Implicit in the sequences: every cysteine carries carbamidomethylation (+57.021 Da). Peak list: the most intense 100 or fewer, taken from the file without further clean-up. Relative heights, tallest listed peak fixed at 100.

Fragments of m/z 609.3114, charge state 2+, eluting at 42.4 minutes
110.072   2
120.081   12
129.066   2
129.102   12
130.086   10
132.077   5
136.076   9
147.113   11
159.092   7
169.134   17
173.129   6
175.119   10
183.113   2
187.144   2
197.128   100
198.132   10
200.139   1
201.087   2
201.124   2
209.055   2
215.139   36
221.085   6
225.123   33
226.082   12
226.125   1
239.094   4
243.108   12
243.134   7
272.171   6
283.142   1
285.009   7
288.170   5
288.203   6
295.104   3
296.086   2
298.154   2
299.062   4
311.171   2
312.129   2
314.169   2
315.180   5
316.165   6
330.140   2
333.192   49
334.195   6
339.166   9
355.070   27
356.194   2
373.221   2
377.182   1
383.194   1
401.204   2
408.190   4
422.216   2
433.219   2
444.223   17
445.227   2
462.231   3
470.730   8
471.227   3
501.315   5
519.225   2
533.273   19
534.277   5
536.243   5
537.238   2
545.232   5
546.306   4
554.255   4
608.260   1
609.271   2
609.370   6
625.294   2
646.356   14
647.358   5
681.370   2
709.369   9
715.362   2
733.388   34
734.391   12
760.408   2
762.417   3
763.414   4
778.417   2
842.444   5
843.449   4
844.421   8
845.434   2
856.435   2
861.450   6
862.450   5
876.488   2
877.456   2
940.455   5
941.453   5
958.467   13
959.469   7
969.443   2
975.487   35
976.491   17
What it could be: {"[+42.0106]-SLNQSLAEWK": "99%"}
Molecular formula: C54H84N14O18
Precursor mass error: -0.5 ppm
Bond coverage: 8 of 9
Protein match: Sodium/potassium-transporting ATPase subunit beta-3 (ATP1B3, P54709)
Protein's organism: Homo sapiens
Order not fixed by the main ion series: S1-L2
Fragment annotation: 129.102 (y1-H2O+), 130.086 (y1-NH3+), 147.113 (y1+), 159.092 (W immonium), 173.129 (internal SL-CO), 183.113 (internal SL-H2O), 201.087 (internal AE), 201.124 (internal SL), 215.139 (a2+), 225.123 (b2-H2O+), 226.125 (b2-H2O+ M+1), 243.108 (internal NQ), 243.134 (b2+), 312.129 (internal NQS-H2O), 314.169 (internal LAE), 315.180 (y2-H2O+), 316.165 (y2-NH3+), 330.140 (internal NQS), 333.192 (y2+), 334.195 (y2+ M+1), 339.166 (b3-H2O+), 356.194 (internal LNQ), 401.204 (internal SLAE), 444.223 (y3-H2O+), 445.227 (y3-H2O+ M+1), 462.231 (y3+), 533.273 (y4+), 534.277 (y4+ M+1), 554.255 (b5-H2O+), 646.356 (y5+), 647.358 (y5+ M+1), 733.388 (y6+), 734.391 (y6+ M+1), 844.421 (y7-NH3+), 861.450 (y7+), 862.450 (y7+ M+1), 958.467 (y8-NH3+), 959.469 (y8-NH3+ M+1), 975.487 (y8+), 976.491 (y8+ M+1)

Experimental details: Biological source: Homo sapiens. Enzymatic digestion was performed using trypsin. Fragmentation: HCD.